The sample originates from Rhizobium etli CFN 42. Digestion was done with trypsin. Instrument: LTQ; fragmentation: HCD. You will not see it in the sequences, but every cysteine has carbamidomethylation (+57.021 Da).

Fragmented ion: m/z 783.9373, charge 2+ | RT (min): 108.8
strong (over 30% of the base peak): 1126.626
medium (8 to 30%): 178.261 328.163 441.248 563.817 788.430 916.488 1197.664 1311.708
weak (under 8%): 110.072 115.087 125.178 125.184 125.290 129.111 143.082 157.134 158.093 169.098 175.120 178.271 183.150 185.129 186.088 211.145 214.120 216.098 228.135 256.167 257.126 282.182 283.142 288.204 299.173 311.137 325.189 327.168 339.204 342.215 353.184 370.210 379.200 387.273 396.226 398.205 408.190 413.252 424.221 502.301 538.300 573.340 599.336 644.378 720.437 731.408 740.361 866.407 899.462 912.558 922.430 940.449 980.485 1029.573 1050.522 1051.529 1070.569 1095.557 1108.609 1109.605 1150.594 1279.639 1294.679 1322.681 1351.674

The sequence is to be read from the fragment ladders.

The neutral mass is 1565.860 Da for the 2+ precursor at m/z 783.9373.

Beginning at water plus a proton (19.018), read the y ions from the C-terminus:
y1 175.120: +156.102 = R
y2 288.204: +113.084 = L/I
y3 387.273: +99.069 = V
y4 502.301: +115.028 = D
y5 573.340: +71.039 = A
y6 644.378: +71.038 = A
y7 731.408: +87.030 = S
y8 788.430: +57.022 = G
y9 916.488: +128.058 = Q
y10 1029.573: +113.085 = L/I
y11 1126.626: +97.053 = P
y12 1197.664: +71.038 = A
y13 1311.708: +114.044 = N
Gap between the last y ion and the whole peptide (MH+): 255.16 = a gap that could be R + V

b series, N-terminal residue first, counted from a proton (1.007):
b2 143.082: +142.075 = tentatively A + A
b3 256.167: +113.085 = L/I
b4 370.210: +114.043 = N
b5 441.248: +71.038 = A
b6 538.300: +97.052 = P

Partial sequence: [142.075]LNAPLQGSAADVLR. I and L are not distinguished.

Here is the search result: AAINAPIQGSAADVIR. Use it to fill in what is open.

142.075: AA, 142.074 by calculation
The peptide's calculated mass is 1565.853 Da.

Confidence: near certain
Ions assigned: a2 (115.087), b2 (143.082), internal AI-CO (157.134), y1-NH3 (158.093), internal AP (169.098), y1 (175.120), internal PI-CO (183.150), internal AI (185.129), internal NA (186.088), internal PI (211.145), internal GSA (216.098), internal IN (228.135), b3 (256.167), internal API (282.182), internal NAP (283.142), y2 (288.204), internal AIN (299.173), internal PIQ (339.204), a4 (342.215), b4-NH3 (353.184), b4 (370.210), y3 (387.273), internal INAP (396.226), a5 (413.252), b5-NH3 (424.221), b5 (441.248), y4 (502.301), b6 (538.300), y11²⁺ (563.817), y5 (573.340), y12²⁺ (599.336), y6 (644.378), y7 (731.408), y8 (788.430), y9-NH3 (899.462), y9 (916.488), y10 (1029.573), y11-H2O (1108.609), y11-NH3 (1109.605), y11 (1126.626), y12 (1197.664), y13-NH3 (1294.679), y13 (1311.708)